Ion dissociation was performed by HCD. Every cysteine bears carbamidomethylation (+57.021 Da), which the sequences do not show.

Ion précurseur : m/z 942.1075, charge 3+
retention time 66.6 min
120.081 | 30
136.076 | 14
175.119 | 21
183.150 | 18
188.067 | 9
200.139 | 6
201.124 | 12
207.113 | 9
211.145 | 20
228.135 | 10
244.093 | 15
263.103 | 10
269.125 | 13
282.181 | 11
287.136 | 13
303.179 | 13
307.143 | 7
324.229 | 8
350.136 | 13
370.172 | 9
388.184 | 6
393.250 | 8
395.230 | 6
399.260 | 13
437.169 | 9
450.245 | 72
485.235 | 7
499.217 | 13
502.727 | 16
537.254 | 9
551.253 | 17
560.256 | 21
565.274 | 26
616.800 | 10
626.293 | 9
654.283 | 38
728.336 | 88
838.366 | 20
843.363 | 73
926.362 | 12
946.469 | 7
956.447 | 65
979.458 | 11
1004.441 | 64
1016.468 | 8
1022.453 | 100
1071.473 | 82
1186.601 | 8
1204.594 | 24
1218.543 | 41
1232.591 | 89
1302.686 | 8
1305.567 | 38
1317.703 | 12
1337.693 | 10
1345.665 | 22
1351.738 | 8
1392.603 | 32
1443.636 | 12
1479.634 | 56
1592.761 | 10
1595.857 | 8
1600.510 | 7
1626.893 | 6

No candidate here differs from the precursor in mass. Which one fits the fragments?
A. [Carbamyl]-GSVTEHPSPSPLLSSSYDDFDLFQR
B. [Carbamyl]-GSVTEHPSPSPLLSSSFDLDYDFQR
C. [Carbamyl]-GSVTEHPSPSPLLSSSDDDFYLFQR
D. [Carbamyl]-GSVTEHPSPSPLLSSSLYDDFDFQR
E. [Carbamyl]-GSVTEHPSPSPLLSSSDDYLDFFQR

The answer is B, [Carbamyl]-GSVTEHPSPSPLLSSSFDLDYDFQR. Series b and y, matched ions: 17 for A, 22 for B, 17 for C, 18 for D and 17 for E.

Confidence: very strong
Fragment annotation: 1022.453 -> b10; 1232.591 -> b12; 728.336 -> y5; 1071.473 -> y8; 843.363 -> y6; 450.245 -> y3; 956.447 -> y7; 1004.441 -> b10-H2O; 1479.634 -> y12; 1218.543 -> y9; 1305.567 -> y10; 654.283 -> b6; 1392.603 -> y11; 120.081 -> Imm-F; 565.274 -> y4; 1204.594 -> a12; 1345.665 -> b13; 560.256 -> b11 2+; 175.119 -> y1; 211.145 -> PL internal; 838.366 -> b8; 183.150 -> PL-CO internal; 551.253 -> b11-H2O 2+; 502.727 -> b10-H2O 2+; 136.076 -> Imm-Y; 303.179 -> y2; 287.136 -> b3; 350.136 -> SFD internal; 499.217 -> b5-H2O; 269.125 -> b3-H2O; 201.124 -> VT internal; 616.800 -> b12 2+; 263.103 -> FD internal; 626.293 -> a6; 370.172 -> b4-H2O; 188.067 -> b2; 437.169 -> SSFD internal; 324.229 -> PLL internal; 395.230 -> PSPL internal; 388.184 -> b4